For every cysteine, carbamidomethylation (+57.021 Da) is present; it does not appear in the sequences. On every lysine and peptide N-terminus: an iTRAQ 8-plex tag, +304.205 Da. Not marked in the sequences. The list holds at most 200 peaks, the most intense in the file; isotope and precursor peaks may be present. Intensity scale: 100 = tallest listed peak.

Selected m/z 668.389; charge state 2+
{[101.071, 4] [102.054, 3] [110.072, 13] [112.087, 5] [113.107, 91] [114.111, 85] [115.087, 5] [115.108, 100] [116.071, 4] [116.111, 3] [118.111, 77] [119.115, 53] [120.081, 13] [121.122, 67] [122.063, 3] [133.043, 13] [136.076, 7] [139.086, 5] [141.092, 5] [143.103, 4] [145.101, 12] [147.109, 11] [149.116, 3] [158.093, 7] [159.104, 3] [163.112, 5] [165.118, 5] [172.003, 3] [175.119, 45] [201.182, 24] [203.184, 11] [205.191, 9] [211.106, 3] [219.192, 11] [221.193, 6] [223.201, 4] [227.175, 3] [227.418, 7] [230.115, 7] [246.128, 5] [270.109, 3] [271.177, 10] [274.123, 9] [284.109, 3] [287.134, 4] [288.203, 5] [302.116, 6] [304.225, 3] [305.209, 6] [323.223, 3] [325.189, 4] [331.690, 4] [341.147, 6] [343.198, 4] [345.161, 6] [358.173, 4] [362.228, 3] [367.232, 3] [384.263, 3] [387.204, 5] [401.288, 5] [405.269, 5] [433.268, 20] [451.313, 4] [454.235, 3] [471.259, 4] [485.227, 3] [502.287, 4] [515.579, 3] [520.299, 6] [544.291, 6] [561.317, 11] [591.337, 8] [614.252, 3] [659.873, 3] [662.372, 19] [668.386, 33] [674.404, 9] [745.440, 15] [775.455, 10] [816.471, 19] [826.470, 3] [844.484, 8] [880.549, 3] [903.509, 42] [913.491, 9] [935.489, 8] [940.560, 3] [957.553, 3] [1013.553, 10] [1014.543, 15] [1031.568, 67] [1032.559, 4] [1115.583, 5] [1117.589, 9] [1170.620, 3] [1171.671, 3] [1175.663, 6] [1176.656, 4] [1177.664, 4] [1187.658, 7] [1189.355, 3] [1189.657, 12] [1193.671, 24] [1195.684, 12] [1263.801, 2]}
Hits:
1) QSAALCLLR: 99%
Intensity explained: 70%; Bonds covered: 8 of 8; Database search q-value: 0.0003
Explained peaks: 115.108 [reporter ion] | 113.107 [reporter ion] | 114.111 [reporter ion] | 118.111 [reporter ion] | 1031.568 [b7-NH3] | 121.122 [reporter ion] | 119.115 [reporter ion] | 175.119 [y1] | 903.509 [y8] | 668.386 [p 2+] | 433.268 [b1] | 816.471 [y7] | 662.372 [b4] | 745.440 [y6] | 133.043 [Imm-C(cam)] | 561.317 [y4] | 775.455 [b5] | 271.177 [y2-NH3] | 274.123 [LC internal] | 674.404 [y5] | 935.489 [b6] | 591.337 [b3] | 158.093 [y1-NH3] | 230.115 [SAA internal] | 345.161 [ALC internal] | 520.299 [b2] | 544.291 [y4-NH3] | 305.209 [intact tag] | 288.203 [y2] | 112.087 [Imm-R-NH3] | 246.128 [LC-CO internal] | 401.288 [y3] | 387.204 [LCL internal] | 405.269 [a1] | 502.287 [b2-H2O] | 101.071 [Imm-Q] | 343.198 [SAAL internal] | 384.263 [y3-NH3] | 227.175 [LL internal] | 116.111 [reporter ion] | 659.873 [p-NH3 2+]

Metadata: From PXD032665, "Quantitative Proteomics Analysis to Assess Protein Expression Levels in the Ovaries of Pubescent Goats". Derived from Capra hircus. The sample: strain: Anhui white goat; material: ovary; itraq mix: prepubertal and pubertal ovaries. Digestion was done with trypsin. Acquisition instrument: Q Exactive HF.